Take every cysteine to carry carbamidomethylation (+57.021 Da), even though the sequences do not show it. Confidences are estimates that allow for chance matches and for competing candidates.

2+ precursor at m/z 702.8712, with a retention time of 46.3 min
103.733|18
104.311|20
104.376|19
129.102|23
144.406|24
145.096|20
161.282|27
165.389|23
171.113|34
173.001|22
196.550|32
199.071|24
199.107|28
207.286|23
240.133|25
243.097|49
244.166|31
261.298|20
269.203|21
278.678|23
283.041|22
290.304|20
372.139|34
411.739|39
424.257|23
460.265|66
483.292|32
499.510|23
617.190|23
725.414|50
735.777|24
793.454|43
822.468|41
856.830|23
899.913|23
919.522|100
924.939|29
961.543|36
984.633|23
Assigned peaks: y2 +PK 244.166, y7 725.414, y8 +P 822.468, y8 2+ 411.739, y9 +P 919.522, y9 2+ 460.265, y1-H2O 129.102, b2-H2O 199.071
Best match: ESAPTPPPPSSLPK - 0.80
Measured neutral mass: 1403.728 Da

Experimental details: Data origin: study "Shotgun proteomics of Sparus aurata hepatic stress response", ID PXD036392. Taxon: Sparus aurata. Experimental condition: material: liver; trial: hypoxia; time: 48 h. The digestion used trypsin. Instrument of acquisition: Q Exactive.